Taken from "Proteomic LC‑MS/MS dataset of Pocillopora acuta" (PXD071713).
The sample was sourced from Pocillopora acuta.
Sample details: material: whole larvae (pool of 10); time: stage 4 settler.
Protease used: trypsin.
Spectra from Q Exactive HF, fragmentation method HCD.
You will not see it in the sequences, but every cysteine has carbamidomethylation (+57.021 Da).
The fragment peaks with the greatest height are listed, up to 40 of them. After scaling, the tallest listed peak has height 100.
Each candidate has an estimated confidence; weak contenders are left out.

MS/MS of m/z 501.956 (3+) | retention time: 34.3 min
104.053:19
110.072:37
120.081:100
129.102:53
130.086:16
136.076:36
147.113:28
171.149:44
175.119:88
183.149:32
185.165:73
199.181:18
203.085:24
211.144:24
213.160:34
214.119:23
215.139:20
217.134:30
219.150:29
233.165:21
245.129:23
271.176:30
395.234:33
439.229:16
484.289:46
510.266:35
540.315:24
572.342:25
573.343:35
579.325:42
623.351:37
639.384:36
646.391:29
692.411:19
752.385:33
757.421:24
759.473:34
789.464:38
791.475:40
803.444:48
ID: SGKGPIVLELATYR (99%)
Modified residues: none
Monoisotopic mass: 1502.8457 Da
Bonds covered: 7 of 13
Neutral mass: 1502.846 Da
Order not shown by the fragments: S1-P5, L8-E9, T12-Y13
Marked peaks: 175.12 y1 | 623.35 y5 | 639.38 b7 | 136.08 Imm-Y | 510.27 y4 | 540.32 b6 | 214.12 b5^2 | 439.23 y3